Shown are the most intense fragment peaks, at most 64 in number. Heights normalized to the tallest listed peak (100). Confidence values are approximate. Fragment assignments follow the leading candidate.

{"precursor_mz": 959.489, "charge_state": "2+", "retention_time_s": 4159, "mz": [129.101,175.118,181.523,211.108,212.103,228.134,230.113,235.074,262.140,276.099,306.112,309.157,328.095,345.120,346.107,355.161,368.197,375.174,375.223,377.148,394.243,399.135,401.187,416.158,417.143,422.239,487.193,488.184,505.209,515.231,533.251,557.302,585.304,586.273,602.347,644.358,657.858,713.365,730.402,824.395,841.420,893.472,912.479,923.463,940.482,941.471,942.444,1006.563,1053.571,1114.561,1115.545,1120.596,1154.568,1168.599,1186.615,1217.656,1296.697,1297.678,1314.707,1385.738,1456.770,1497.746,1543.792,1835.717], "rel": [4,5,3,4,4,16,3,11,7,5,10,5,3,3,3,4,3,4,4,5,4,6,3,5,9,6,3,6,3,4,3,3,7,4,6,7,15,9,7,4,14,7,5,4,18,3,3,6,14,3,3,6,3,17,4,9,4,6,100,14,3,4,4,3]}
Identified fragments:
- y1-H2O, 129.101
- b2-NH3, 211.108
- int PN, 212.103
- b2, 228.134
- int SAA, 230.113
- int M[Oxidation]S, 235.074
- y2, 262.140
- int QM[Oxidation], 276.099
- int M[Oxidation]SA, 306.112
- int PPN, 309.157
- b3, 375.174
- y3, 375.223
- int M[Oxidation]SAA, 377.148
- int PPNL, 422.239
- b5-H2O, 515.231
- int PPNLY, 585.304
- b6-H2O, 586.273
- y5, 602.347
- y11^2, 657.858
- int PPNLYQ, 713.365
- y6, 730.402
- y7, 893.472
- y8, 1006.563
- y9, 1120.596
- y10, 1217.656
- y11-H2O, 1296.697
- y11-NH3, 1297.678
- y11, 1314.707
- y12, 1385.738
- y13, 1456.770
- y14, 1543.792
Top candidate: VQM[Oxidation]SAAPPNLYQQVIDK
ID confidence: 99%
Modified residues: oxidation on M3
Molecular formula: C84H136N22O27S
Monoisotopic mass: 1916.9666 Da
Intensity explained: 63%
Bond coverage: 13 of 16
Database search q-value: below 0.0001
From protein: Eukaryotic translation initiation factor 3 subunit E (TGME49_273520, A0A125YQR2)
Species: Toxoplasma gondii
Precursor neutral mass: 1916.963 Da

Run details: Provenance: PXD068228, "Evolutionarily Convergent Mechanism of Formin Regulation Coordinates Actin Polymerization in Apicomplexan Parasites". Taxon: Toxoplasma gondii ME49. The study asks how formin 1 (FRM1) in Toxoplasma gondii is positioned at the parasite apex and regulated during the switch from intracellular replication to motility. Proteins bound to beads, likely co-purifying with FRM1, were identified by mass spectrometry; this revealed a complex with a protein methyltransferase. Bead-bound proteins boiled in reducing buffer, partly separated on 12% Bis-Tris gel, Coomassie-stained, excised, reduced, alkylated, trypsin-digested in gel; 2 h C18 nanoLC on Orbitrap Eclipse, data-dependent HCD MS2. Enzyme used for proteolysis: trypsin. What were the spectra measured on? Orbitrap Eclipse.